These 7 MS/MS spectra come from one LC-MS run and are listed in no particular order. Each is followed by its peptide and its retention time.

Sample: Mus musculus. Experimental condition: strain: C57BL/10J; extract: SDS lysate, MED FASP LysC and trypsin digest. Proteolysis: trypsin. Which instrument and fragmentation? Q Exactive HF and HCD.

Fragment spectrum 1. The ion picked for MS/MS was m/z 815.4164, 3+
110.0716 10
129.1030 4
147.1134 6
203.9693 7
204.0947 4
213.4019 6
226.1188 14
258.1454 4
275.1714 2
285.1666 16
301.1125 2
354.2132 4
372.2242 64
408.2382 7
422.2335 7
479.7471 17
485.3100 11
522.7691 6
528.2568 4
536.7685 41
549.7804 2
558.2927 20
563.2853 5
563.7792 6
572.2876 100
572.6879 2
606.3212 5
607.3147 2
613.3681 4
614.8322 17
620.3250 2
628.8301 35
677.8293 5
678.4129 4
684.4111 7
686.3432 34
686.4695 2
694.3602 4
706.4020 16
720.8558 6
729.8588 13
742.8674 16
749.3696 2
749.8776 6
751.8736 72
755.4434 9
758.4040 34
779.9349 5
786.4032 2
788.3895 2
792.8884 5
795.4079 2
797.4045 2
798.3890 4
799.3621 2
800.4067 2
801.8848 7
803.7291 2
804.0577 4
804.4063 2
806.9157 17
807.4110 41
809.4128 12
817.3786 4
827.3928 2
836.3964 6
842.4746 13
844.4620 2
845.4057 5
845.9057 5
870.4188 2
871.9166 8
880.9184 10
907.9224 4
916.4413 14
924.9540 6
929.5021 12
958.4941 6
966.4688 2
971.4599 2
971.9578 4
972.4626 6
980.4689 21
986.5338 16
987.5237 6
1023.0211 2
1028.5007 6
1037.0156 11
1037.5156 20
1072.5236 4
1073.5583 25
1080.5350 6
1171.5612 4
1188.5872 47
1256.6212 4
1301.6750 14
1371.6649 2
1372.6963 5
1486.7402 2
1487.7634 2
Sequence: GARPGPGLHDNAIDSGSSAAQLPQK
Confidence: very high
Not ruled out: none in contention
Interpreted peaks:
y1: 147.1134
y2: 275.1714
y3: 372.2242
y4: 485.3100
y5: 613.3681
y6: 684.4111
y7: 755.4434
y8: 842.4746
y9: 929.5021
y10: 986.5338
y11: 1073.5583
y12: 1188.5872
y13: 1301.6750
y14: 1372.6963
y15: 1486.7402
y22²⁺: 1080.5350
b3: 285.1666
b8: 706.4020
b9²⁺: 422.2335
b10: 958.4941
b10²⁺: 479.7471
b11: 1072.5236
b11²⁺: 536.7685
b12²⁺: 572.2876
b13²⁺: 628.8301
b14: 1371.6649
b14²⁺: 686.3432
b15²⁺: 729.8588
b17²⁺: 801.8848
b18²⁺: 845.4057
b19²⁺: 880.9184
b20²⁺: 916.4413
b21²⁺: 980.4689
b22²⁺: 1037.0156
y1-H2O: 129.1030
y2-NH3: 258.1454
y3-H2O: 354.2132
y12-NH3: 1171.5612
b11-NH3²⁺: 528.2568
b12-H2O²⁺: 563.2853
b12-NH3²⁺: 563.7792
b14-NH3²⁺: 677.8293
b15-H2O²⁺: 720.8558
b16-H2O²⁺: 749.3696
b17-H2O²⁺: 792.8884
b18-H2O²⁺: 836.3964
b19-H2O²⁺: 871.9166
b20-NH3²⁺: 907.9224
b21-H2O²⁺: 971.4599
b21-NH3²⁺: 971.9578
b22-NH3²⁺: 1028.5007
p-H2O³⁺: 809.4128
PQ internal: 226.1188
DNA internal: 301.1125
RPGP internal: 408.2382
immonium H: 110.0716
b18²⁺ 13C: 845.9057
b21-NH3²⁺ 13C: 972.4626
b22²⁺ 13C: 1037.5156
RT (min): 46.2

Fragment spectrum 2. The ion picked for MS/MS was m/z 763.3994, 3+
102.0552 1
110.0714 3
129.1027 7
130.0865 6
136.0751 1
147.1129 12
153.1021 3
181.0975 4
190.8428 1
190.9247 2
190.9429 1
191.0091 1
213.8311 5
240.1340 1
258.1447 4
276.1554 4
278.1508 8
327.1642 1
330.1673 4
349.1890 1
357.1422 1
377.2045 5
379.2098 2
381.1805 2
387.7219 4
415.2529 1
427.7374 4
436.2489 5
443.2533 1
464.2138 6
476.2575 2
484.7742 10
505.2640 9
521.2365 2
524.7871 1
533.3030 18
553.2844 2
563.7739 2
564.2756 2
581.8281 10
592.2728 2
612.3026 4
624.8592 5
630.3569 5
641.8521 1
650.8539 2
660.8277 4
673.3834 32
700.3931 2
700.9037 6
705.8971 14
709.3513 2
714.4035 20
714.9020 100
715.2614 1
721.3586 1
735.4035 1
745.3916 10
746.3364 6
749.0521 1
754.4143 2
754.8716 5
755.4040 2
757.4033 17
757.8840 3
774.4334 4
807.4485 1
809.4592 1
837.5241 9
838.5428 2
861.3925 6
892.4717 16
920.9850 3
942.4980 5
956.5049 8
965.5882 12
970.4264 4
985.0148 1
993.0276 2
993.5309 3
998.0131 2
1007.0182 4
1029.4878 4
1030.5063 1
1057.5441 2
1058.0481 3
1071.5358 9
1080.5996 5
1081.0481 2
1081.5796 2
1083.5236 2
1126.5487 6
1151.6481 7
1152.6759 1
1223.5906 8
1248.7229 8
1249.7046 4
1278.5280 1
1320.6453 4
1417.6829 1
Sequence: RSRVFQPPPPPPAPSGDGATEK
Confidence: very high
Not ruled out: none in contention
Interpreted peaks:
y1: 147.1129
y2: 276.1554
y3: 377.2045
y5: 505.2640
y9: 861.3925
y11: 1029.4878
y12: 1126.5487
y12²⁺: 563.7739
y13: 1223.5906
y13²⁺: 612.3026
y14: 1320.6453
y14²⁺: 660.8277
y15: 1417.6829
y15²⁺: 709.3513
y16²⁺: 757.8840
b6: 774.4334
b6²⁺: 387.7219
b7²⁺: 436.2489
b8²⁺: 484.7742
b9²⁺: 533.3030
b10²⁺: 581.8281
b11²⁺: 630.3569
b13²⁺: 714.4035
b17²⁺: 892.4717
b18²⁺: 920.9850
b19²⁺: 956.5049
b20²⁺: 1007.0182
b21²⁺: 1071.5358
y1-H2O: 129.1027
y1-NH3: 130.0865
y2-H2O: 258.1447
y8-H2O: 746.3364
y21-H2O²⁺: 1057.5441
y21-NH3²⁺: 1058.0481
b6-NH3²⁺: 379.2098
b7-NH3²⁺: 427.7374
b8-NH3²⁺: 476.2575
b9-NH3²⁺: 524.7871
b13-NH3²⁺: 705.8971
b14-NH3²⁺: 754.4143
b20-H2O²⁺: 998.0131
p-H2O³⁺: 757.4033
PSGD internal: 357.1422
immonium E: 102.0552
y12²⁺ 13C: 564.2756
RT (min): 46.4

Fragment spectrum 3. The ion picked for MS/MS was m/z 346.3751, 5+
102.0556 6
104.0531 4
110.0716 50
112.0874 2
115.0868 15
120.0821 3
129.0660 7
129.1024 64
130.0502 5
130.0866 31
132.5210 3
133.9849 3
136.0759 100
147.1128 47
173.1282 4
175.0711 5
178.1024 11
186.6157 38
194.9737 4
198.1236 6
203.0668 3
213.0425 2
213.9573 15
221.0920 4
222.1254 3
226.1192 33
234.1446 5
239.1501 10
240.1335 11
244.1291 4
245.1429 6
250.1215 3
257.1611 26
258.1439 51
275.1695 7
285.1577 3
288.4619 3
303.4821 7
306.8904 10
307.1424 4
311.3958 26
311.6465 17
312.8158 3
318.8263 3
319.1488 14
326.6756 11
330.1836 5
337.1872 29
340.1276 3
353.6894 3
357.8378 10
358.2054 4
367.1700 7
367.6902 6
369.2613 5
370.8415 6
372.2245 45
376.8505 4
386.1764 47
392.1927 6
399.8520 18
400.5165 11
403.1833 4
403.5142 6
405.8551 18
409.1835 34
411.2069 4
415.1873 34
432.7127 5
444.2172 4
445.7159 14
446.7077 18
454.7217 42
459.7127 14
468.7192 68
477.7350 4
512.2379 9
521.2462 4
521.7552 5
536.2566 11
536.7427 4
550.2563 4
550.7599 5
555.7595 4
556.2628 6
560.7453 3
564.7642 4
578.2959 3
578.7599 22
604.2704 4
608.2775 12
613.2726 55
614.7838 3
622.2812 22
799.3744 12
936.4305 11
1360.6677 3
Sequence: DSHTRTTHYGSLPQK
Confidence: very high
Not ruled out: none in contention
Interpreted peaks:
y1: 147.1128
y2: 275.1695
y3: 372.2245
y3²⁺: 186.6157
b2: 203.0668
b3: 340.1276
b4²⁺: 221.0920
b7: 799.3744
b8: 936.4305
b8²⁺: 468.7192
b8³⁺: 312.8158
b9²⁺: 550.2563
b9³⁺: 367.1700
b10²⁺: 578.7599
b10³⁺: 386.1764
b11²⁺: 622.2812
b11³⁺: 415.1873
y1-H2O: 129.1024
y1-NH3: 130.0866
y2-H2O: 257.1611
y2-NH3: 258.1439
y3-NH3²⁺: 178.1024
b8-H2O²⁺: 459.7127
b11-H2O²⁺: 613.2726
a2: 175.0711
PQ-CO internal: 198.1236
PQ internal: 226.1192
immonium H: 110.0716
immonium R-NH3: 112.0874
immonium Y: 136.0759
b9²⁺ 13C: 550.7599
RT (min): 19.6

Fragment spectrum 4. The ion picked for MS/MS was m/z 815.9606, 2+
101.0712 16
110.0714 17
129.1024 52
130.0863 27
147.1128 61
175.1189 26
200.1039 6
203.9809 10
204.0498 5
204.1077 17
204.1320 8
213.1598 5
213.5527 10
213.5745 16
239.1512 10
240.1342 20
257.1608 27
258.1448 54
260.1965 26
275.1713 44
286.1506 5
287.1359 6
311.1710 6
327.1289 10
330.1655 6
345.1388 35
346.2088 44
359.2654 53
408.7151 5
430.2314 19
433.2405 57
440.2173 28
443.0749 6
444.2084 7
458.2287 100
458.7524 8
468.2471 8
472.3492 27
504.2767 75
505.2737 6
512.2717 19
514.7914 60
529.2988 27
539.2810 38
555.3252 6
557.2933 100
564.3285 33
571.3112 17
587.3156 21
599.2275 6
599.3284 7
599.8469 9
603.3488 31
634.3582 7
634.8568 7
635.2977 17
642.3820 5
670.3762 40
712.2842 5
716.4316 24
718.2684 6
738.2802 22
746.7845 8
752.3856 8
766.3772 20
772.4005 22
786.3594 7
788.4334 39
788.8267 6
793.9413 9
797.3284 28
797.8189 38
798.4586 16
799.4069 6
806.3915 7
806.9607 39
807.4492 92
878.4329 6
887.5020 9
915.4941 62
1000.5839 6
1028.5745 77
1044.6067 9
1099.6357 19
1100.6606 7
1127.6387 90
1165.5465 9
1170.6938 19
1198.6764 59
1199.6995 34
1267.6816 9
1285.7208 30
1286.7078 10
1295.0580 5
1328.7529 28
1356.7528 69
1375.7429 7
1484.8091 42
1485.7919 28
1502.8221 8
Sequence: VRTTETQVLVASAQK
Confidence: very high
Not ruled out: none in contention
Interpreted peaks:
y1: 147.1128
y2: 275.1713
y3: 346.2088
y4: 433.2405
y5: 504.2767
y6: 603.3488
y7: 716.4316
y10: 1044.6067
y13: 1375.7429
b5: 587.3156
b7²⁺: 408.7151
b8: 915.4941
b9: 1028.5745
b9²⁺: 514.7914
b10: 1127.6387
b10²⁺: 564.3285
b11: 1198.6764
b11²⁺: 599.8469
b12: 1285.7208
b13: 1356.7528
b14: 1484.8091
y1-H2O: 129.1024
y1-NH3: 130.0863
y2-H2O: 257.1608
y2-NH3: 258.1448
b2-NH3: 239.1512
b10-H2O²⁺: 555.3252
b12-H2O²⁺: 634.3582
a8: 887.5020
a9: 1000.5839
a11: 1170.6938
a13: 1328.7529
p-H2O²⁺: 806.9607
p-NH3²⁺: 807.4492
AQ internal: 200.1039
VL internal: 213.1598
SAQ internal: 287.1359
ETQV internal: 458.2287
immonium Q: 101.0712
b12-H2O²⁺ 13C: 634.8568
RT (min): 42.1

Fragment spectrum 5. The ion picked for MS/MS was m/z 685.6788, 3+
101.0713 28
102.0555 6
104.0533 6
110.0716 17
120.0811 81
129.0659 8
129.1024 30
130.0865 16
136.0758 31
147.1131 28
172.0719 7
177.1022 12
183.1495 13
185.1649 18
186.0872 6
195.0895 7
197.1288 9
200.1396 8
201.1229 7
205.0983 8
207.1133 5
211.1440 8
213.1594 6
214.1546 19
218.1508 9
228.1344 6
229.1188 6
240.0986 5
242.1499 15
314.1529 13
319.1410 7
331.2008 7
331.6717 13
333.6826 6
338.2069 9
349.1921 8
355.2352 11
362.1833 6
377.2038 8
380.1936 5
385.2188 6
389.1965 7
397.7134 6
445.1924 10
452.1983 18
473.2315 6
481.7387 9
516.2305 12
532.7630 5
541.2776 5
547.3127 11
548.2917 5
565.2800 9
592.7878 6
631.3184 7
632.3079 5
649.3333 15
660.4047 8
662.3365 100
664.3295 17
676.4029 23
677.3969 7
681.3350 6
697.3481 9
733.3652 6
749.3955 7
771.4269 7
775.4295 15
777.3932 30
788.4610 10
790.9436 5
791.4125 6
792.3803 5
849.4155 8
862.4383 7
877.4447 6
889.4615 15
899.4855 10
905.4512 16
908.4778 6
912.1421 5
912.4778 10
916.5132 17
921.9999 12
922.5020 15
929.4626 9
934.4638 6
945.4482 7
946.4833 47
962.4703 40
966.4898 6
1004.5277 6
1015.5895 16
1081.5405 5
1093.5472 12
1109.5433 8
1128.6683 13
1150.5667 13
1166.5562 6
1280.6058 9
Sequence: IDRYTQQGFGNLPICMAK
Confidence: very high
Not ruled out: none in contention
Interpreted peaks:
y1: 147.1131
y2: 218.1508
y3: 349.1921
y4: 452.1983
y5: 565.2800
y6: 662.3365
y6²⁺: 331.6717
y7: 775.4295
y8: 889.4615
y9: 946.4833
y10: 1093.5472
y11: 1150.5667
b2: 229.1188
b3: 385.2188
b4: 548.2917
b5: 649.3333
b6: 777.3932
b6²⁺: 389.1965
b7: 905.4512
b8: 962.4703
b8²⁺: 481.7387
b9: 1109.5433
b10: 1166.5562
b11: 1280.6058
b12²⁺: 697.3481
y1-H2O: 129.1024
y1-NH3: 130.0865
y2-H2O: 200.1396
y9-NH3: 929.4626
b5-H2O: 631.3184
b5-NH3: 632.3079
b6-H2O²⁺: 380.1936
b8-NH3: 945.4482
b8-NH3²⁺: 473.2315
a2: 201.1229
a6: 749.3955
a9: 1081.5405
GN internal: 172.0719
GF-CO internal: 177.1022
LP-CO internal: 183.1495
QG internal: 186.0872
GF internal: 205.0983
LP internal: 211.1440
NL internal: 228.1344
PIC internal: 314.1529
FGN internal: 319.1410
PICM internal: 445.1924
PICMA internal: 516.2305
immonium Q: 101.0713
immonium M: 104.0533
immonium F: 120.0811
immonium Y: 136.0758
Another precursor seems to contribute: QLLVQQLGLTEK (2+, m/z 685.41): b2 242.1499, b3 355.2352, y3 377.2038, y5 547.3127, y8 916.5132, y10 1128.6683
RT (min): 82.9

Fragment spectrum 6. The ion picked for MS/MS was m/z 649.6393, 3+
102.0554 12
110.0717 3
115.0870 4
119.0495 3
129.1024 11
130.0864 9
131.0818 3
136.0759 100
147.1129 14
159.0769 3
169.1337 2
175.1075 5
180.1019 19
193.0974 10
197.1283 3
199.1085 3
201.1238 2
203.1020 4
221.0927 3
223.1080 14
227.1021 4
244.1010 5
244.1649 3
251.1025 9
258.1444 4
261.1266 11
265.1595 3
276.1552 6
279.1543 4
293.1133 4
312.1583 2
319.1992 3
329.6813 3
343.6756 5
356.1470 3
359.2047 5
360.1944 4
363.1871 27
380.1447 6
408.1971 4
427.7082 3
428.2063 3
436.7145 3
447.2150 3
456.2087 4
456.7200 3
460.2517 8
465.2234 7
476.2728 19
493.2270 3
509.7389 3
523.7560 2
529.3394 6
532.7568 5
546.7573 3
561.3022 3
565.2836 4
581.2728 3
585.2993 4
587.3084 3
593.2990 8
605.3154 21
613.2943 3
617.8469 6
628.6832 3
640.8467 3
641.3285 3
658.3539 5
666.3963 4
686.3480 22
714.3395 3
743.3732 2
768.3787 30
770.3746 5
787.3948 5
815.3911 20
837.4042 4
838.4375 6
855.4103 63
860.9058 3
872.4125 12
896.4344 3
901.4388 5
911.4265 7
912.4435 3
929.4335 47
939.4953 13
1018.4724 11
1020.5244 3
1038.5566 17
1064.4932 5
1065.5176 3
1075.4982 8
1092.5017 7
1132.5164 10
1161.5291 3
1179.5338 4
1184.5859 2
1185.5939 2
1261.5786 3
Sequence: TTRTPEEGGYSYEISEK
Confidence: very high
Not ruled out: none in contention
Interpreted peaks:
y1: 147.1129
y2: 276.1552
y3: 363.1871
y4: 476.2728
y5: 605.3154
y6: 768.3787
y7: 855.4103
y7²⁺: 428.2063
y8: 1018.4724
y8²⁺: 509.7389
y9: 1075.4982
y10: 1132.5164
b2: 203.1020
b3: 359.2047
b4: 460.2517
b5²⁺: 279.1543
b6: 686.3480
b6²⁺: 343.6756
b7: 815.3911
b7²⁺: 408.1971
b8: 872.4125
b8²⁺: 436.7145
b9: 929.4335
b9²⁺: 465.2234
b10: 1092.5017
b10²⁺: 546.7573
b11: 1179.5338
y1-H2O: 129.1024
y1-NH3: 130.0864
y2-H2O: 258.1444
y5-H2O: 587.3084
y7-H2O: 837.4042
b8-H2O²⁺: 427.7082
b9-H2O: 911.4265
b9-H2O²⁺: 456.2087
b11-H2O: 1161.5291
a2: 175.1075
a6: 658.3539
a7: 787.3948
a9: 901.4388
GY-CO internal: 193.0974
TP internal: 199.1085
IS internal: 201.1238
GY internal: 221.0927
YS-CO internal: 223.1080
PE internal: 227.1021
YS internal: 251.1025
YE internal: 293.1133
PEE internal: 356.1470
SYE internal: 380.1447
SYEI internal: 493.2270
immonium E: 102.0554
immonium Y: 136.0759
RT (min): 43.3

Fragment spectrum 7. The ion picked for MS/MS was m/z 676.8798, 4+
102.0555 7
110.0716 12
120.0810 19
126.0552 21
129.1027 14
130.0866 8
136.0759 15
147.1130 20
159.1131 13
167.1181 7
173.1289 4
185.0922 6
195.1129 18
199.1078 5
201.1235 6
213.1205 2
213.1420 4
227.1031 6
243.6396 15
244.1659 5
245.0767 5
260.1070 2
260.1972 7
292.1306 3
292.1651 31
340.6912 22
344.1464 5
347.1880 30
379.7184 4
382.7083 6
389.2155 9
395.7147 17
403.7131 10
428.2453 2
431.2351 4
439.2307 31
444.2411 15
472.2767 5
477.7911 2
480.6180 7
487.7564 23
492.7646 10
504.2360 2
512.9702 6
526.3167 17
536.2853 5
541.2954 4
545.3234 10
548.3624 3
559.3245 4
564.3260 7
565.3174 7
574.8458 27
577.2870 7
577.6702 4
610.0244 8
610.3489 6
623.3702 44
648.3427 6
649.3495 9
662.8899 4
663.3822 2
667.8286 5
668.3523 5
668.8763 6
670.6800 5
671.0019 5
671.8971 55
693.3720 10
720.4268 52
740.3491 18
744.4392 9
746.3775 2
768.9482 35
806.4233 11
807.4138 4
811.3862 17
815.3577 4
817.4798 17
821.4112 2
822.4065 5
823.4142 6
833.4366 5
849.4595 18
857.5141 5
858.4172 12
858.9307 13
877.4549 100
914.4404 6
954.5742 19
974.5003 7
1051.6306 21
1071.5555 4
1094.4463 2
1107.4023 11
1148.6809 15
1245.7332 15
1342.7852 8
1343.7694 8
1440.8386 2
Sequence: (+42.01)-AAPEPARAAPPPPPPPPPPLGADRVVK
Confidence: very high
Not ruled out: none in contention
Interpreted peaks:
y1: 147.1130
y3²⁺: 173.1289
y7: 744.4392
y8: 857.5141
y9: 954.5742
y9²⁺: 477.7911
y10: 1051.6306
y10²⁺: 526.3167
y11: 1148.6809
y11²⁺: 574.8458
y12: 1245.7332
y12²⁺: 623.3702
y13: 1342.7852
y13²⁺: 671.8971
y14²⁺: 720.4268
y14³⁺: 480.6180
y15²⁺: 768.9482
y15³⁺: 512.9702
y16²⁺: 817.4798
y16³⁺: 545.3234
y17³⁺: 577.6702
y18³⁺: 610.0244
b2: 185.0922
b8: 806.4233
b8²⁺: 403.7131
b9: 877.4549
b9²⁺: 439.2307
b10: 974.5003
b10²⁺: 487.7564
b11: 1071.5555
b11²⁺: 536.2853
y1-H2O: 129.1027
y1-NH3: 130.0866
y13-H2O²⁺: 662.8899
y13-NH3²⁺: 663.3822
a9: 849.4595
PP-CO internal: 167.1181
PP internal: 195.1129
PE-CO internal: 199.1078
PE internal: 227.1031
PPP internal: 292.1651
PPPPLG internal: 559.3245
PARAAP internal: 564.3260
immonium E: 102.0555
Another precursor seems to contribute: MQMLEDEDDLAYAETEK (3+, m/z 677.62): b2 260.1070, y5 577.2870, y6 740.3491, y7 811.3862, b9 1107.4023
RT (min): 76.5